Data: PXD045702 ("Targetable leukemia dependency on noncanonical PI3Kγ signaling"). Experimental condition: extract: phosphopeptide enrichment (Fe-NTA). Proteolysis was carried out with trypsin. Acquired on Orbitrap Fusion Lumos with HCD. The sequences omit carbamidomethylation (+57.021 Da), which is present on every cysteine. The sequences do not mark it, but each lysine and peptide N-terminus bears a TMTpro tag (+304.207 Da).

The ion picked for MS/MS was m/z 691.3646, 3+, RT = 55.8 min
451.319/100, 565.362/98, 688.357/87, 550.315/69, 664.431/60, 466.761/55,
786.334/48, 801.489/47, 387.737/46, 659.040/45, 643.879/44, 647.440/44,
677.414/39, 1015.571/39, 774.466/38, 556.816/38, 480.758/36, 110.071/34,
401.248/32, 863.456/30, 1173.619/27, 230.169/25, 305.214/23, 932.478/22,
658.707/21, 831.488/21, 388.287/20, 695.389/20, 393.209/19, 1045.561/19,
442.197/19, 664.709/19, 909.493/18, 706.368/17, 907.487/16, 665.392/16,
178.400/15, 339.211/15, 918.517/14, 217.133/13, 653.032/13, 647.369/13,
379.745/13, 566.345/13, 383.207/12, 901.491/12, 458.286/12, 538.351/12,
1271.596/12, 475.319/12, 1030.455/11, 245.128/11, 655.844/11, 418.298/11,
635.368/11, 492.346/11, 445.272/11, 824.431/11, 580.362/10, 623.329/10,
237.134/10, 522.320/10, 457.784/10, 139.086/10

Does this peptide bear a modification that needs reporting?
Yes. Reportable: phosphorylation on S2.

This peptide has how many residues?
It has 12 residues.

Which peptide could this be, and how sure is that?
AS[Phospho]QDPFLQHVNK (prob. 99%)

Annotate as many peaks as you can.
* 110.07 = imm. H
* 217.13 = int PF-CO
* 237.13 = int HV
* 245.13 = int PF
* 305.21 = intact tag
* 401.25 = y4++
* 445.27 = b2-H3PO4+
* 451.32 = y1+
* 565.36 = y2+
* 623.33 = int PFLQH
* 635.37 = y8-NH3++
* 643.88 = y8++
* 655.84 = b9-H3PO4++
* 658.71 = p-H3PO4+++
* 659.04 = p-H3PO4+++ 13C
* 664.43 = y3+
* 688.36 = b4-H3PO4+
* 786.33 = b4+
* 801.49 = y4+
* 932.48 = b6-H3PO4+
* 1030.46 = b6+
* 1045.56 = b7-H3PO4+
* 1173.62 = b8-H3PO4+
* 1271.60 = b8+

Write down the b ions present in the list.
b4, b6 and b8.

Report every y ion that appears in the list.
y1, y2, y3, y4 and y8.

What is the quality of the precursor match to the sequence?
The theoretical value, m/z 691.3656, yields a relative error of -1.4 ppm.